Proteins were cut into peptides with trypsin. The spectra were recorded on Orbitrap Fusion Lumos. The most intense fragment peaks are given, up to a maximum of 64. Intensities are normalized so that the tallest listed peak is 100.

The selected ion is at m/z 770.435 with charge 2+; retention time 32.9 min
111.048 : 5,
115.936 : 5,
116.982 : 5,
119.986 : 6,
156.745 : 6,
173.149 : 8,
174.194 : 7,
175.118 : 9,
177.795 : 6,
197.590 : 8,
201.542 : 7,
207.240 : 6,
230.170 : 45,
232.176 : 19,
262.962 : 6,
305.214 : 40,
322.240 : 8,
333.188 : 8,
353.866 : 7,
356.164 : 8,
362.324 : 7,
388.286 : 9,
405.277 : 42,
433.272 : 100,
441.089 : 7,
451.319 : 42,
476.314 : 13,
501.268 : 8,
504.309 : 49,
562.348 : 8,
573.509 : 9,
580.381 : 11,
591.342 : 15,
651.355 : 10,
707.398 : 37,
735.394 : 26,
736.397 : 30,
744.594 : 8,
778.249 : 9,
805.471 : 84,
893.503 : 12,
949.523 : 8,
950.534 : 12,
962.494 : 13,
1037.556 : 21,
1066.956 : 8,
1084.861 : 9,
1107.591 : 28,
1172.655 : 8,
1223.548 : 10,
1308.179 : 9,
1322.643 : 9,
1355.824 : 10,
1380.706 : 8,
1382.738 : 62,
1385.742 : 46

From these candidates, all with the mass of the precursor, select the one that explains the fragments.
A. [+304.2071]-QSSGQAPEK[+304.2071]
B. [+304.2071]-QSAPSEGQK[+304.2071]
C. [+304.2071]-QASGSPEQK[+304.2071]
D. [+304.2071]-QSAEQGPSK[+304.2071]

Answer: C

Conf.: probable
Peak identities:
- cleaved tag, 305.21
- a1, 405.28
- b1, 433.27
- y1, 451.32
- a2, 476.31
- b2, 504.31
- y2-NH3, 562.35
- b3, 591.34
- a5, 707.40
- b5, 735.39
- y4, 805.47
- y6, 949.52
- y8, 1107.59